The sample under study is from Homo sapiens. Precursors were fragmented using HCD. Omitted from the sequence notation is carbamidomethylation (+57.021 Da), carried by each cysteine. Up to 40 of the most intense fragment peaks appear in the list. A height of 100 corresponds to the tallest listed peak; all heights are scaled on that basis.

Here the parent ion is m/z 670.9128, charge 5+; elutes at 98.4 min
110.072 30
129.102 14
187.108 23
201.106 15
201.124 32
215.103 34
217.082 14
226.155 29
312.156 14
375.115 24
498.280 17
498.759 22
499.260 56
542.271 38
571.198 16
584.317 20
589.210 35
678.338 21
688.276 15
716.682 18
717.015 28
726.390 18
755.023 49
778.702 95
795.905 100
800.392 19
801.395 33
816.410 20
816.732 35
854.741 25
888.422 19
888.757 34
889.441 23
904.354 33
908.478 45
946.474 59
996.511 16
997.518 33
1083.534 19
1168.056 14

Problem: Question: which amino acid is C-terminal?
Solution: It is arginine (R).

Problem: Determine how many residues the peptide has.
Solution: 31 amino acid residues.

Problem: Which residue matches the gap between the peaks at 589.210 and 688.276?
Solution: The step is 99.066; valine (V) has residue mass 99.068 and matches it.

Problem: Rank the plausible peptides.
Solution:
1. VDSGN(deam)DVTDIADDGCPKPPEIAHGYVEHSVR (confident, 99%)

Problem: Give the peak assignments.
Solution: y14(2+) 795.905, y21(3+) 778.702, y8 946.474, y20(3+) 755.023, y16(2+) 908.478, y9(2+) 542.271, b6 589.210, y24(3+) isotope 888.757, b2 215.103, b9 904.354, internal-VT 201.124, imm. H 110.072, internal-PK 226.155, y19(3+) isotope 717.015, y23(3+) 854.741, internal-DSGN(deam) 375.115, a2 187.108, y18(3+) 678.338, y9 1083.534, y24(3+) 888.422, y19(3+) 716.682, y6 726.390, y4 498.280, b6-H2O 571.198, b7 688.276, internal-TD 217.082

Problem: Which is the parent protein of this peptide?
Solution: Haptoglobin (HP, P00738), residues 19 to 49.

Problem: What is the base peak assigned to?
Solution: mz=795.905; ion=y14(2+); description=the last 14 residues (PPEIAHGYVEHSVR), charge 2+

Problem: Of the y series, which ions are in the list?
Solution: y4, y6, y8, y9, y14, y16, y18, y19, y20, y21, y23 and y24.